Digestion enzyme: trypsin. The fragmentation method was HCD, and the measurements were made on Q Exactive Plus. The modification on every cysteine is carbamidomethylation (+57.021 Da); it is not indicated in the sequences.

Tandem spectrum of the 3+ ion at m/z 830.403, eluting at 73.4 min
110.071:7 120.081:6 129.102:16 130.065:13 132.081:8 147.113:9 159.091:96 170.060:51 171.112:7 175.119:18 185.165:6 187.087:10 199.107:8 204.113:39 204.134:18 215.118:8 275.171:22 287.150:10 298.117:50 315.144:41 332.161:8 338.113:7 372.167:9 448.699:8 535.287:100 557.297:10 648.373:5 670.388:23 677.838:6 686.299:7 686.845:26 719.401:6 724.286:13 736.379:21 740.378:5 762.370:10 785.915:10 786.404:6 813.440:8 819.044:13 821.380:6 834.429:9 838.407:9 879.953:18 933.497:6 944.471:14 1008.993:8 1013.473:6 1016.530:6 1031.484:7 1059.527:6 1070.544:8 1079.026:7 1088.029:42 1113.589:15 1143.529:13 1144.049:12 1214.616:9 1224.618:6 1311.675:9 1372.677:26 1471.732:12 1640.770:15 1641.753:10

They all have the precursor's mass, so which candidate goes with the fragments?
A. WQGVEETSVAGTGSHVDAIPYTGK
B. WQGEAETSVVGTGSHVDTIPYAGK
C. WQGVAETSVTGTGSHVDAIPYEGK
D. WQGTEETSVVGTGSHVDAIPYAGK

WQGTEETSVVGTGSHVDAIPYAGK, choice D. Ion types: b and y; matched: 7 for A, 10 for B, 8 for C and 23 for D.

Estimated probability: 0.99
Fragment ions:
110.071,imm(H)
129.102,y1-H2O+
147.113,y1+
159.091,imm(W)
204.134,y2+
275.171,y3+
287.150,a2+
298.117,b2-NH3+
315.144,b2+
332.161,internal PYA
372.167,b3+
535.287,y5+
648.373,y6+
677.838,y14-H2O++
686.845,y14++
719.401,y7+
736.379,y15++
785.915,y16++
834.429,y8+
879.953,y18++
933.497,y9+
944.471,y19++
1008.993,y20++
1059.527,y21++
1070.544,y10+
1079.026,y22-H2O++
1088.029,y22++
1143.529,b22++
1214.616,y12+
1372.677,y14+
1471.732,y15+